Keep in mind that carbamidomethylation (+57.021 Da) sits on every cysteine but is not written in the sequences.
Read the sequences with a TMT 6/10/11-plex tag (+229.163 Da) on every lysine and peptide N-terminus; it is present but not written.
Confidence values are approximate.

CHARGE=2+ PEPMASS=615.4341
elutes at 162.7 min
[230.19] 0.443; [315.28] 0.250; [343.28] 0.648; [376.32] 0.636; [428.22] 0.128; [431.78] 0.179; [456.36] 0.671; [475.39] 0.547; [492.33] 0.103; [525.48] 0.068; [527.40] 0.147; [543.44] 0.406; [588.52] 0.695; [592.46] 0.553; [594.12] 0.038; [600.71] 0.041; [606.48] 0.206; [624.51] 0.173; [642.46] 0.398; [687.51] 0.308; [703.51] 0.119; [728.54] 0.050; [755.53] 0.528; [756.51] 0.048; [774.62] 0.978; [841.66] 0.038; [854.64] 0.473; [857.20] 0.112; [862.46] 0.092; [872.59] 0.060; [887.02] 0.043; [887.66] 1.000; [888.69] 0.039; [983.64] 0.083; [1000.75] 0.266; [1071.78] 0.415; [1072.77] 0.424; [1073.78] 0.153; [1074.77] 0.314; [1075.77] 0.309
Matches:
1. LLSVLVK [60%]
2. LLSVIVK [40%]
Neutral mass: 1228.854 Da
Labelled peaks, taking the likeliest candidate: y(1) = 376.32; y(2) = 475.39; y(3) = 588.52; y(4) = 687.51; y(5) = 774.62; y(6) = 887.66; b(1) = 343.28; b(2) = 456.36; b(3) = 543.44; b(4) = 642.46; b(5) = 755.53; b(6) = 854.64; b(3)-H2O = 525.48; b(4)-H2O = 624.51; a(1) = 315.28; parent-H2O^2 = 606.48; y(6) M+1 = 888.69

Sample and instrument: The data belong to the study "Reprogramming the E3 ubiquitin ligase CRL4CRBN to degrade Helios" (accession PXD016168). Biological source: Homo sapiens. The sample: run type: fraction series; strain: Jurkat; material: cells; health: T-cell acute lymphoblastic leukemia cell line; time: 4 hours; tmt channels: vehicle (DMSO) x3, ALV1 1 µM, ALV2 1 µM; fraction: 8. Digested with trypsin. Instrument used: Orbitrap Fusion Lumos. Fragmentation used: CID. Fragment m/z values are accurate only to about 0.5.